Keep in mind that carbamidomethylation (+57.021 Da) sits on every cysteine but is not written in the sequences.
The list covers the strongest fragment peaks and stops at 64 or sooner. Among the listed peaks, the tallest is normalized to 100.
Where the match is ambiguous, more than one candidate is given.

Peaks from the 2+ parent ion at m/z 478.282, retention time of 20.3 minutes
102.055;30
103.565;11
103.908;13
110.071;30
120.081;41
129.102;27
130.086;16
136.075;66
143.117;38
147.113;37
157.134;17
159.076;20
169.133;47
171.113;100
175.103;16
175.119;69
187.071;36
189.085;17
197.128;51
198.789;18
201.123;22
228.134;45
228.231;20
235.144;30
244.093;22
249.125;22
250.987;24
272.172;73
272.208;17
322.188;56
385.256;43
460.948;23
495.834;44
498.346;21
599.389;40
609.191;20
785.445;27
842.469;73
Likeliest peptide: LGGETLLPR
Confidence in the match: about even
Other contenders: IGGETLLPR (about even)
The sequence fits with Ile and with Leu.
Labelled peaks for the leading candidate:
102.055 → imm E
143.117 → a2
159.076 → internal-GE-CO
171.113 → b2
175.119 → y1
187.071 → internal-GE
228.134 → b3
244.093 → internal-GGE
272.172 → y2
385.256 → y3
498.346 → y4
599.389 → y5
785.445 → y7
842.469 → y8

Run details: Derived from Xenopus laevis. Recorded for this sample: material: egg extract replicating chromatin; fraction: band 06. Cleavage enzyme: trypsin. Instrument of acquisition: Orbitrap Fusion Lumos.